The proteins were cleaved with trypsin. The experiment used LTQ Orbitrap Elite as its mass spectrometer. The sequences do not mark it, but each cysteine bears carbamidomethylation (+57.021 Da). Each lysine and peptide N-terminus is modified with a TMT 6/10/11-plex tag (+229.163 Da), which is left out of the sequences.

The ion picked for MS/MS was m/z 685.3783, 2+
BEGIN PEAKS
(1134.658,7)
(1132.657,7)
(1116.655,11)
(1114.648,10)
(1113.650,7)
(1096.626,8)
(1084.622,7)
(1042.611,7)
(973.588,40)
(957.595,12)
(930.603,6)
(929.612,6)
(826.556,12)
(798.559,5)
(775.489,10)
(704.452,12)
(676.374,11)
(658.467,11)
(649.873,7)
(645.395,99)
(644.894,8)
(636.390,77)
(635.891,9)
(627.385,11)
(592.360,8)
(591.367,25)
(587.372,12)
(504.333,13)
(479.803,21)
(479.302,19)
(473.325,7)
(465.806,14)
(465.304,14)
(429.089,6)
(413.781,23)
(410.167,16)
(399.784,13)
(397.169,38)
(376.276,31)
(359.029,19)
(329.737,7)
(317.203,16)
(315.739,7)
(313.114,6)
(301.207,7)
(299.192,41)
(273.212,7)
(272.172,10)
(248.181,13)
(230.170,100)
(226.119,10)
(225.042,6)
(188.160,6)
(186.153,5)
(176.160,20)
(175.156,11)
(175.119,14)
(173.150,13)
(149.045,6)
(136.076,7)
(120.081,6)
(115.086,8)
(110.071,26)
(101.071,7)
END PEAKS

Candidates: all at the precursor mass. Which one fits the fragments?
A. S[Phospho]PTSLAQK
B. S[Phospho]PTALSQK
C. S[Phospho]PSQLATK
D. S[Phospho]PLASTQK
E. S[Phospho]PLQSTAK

B - S[Phospho]PTALSQK.

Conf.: confident
Fragment assignments:
* 101.07 = imm Q
* 230.17 = whole tag
* 376.28 = y1
* 397.17 = b1
* 504.33 = y2
* 591.37 = y3
* 636.39 = parent-H3PO4 2+
* 676.37 = parent-H2O 2+
* 704.45 = y4
* 775.49 = y5
* 973.59 = y7